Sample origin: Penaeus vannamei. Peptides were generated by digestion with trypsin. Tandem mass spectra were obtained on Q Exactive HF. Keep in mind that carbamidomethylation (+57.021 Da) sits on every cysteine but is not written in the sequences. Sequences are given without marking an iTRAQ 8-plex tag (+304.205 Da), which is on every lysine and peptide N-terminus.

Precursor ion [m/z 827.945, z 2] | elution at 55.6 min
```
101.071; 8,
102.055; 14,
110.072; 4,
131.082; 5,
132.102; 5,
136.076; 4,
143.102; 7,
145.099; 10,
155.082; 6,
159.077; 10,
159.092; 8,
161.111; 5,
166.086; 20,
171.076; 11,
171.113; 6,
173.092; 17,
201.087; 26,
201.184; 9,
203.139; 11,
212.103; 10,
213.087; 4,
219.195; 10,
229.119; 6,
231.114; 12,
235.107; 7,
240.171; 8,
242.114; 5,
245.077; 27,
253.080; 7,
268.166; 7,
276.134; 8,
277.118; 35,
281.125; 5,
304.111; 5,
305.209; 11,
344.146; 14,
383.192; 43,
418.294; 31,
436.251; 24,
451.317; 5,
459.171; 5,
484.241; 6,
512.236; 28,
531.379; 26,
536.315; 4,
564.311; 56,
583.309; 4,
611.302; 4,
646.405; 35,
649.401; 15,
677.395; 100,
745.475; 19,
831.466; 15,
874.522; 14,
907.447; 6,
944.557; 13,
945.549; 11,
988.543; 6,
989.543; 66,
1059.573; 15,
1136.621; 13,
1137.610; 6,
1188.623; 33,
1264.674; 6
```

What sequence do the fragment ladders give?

The precursor at m/z 827.945, charge 2+, has a neutral mass of 1653.875 Da.

Take a proton (1.007) as the start and read the b series from the N-terminus:
b1 418.294: +417.287 = L/I with the terminal +304.21
b2 531.379: +113.085 = L/I
b3 646.405: +115.026 = D
b4 745.475: +99.070 = V
b5 874.522: +129.047 = E
b6 989.543: +115.021 = D
b7 1136.621: +147.078 = F
b8 1264.674: +128.053 = Q
From the last b ion to the whole peptide (MH+, less water): 372.20 = an open gap

Combined: LLDVEDFQ<gap 372.20>. These steps give only the mass of each gap. Read L as L or I.

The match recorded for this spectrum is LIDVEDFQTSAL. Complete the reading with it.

TSAL weighs 372.201, for the gap of 372.20.
The peptide's calculated mass is 1653.877 Da.

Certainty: confident
Explained peaks: {"101.071": "Imm-Q", "102.055": "Imm-E", "132.102": "y1", "203.139": "y2", "344.146": "int. DVE", "418.294": "b1", "459.171": "int. DVED", "531.379": "b2", "646.405": "b3", "745.475": "b4", "874.522": "b5", "989.543": "b6", "1136.621": "b7", "1264.674": "b8"}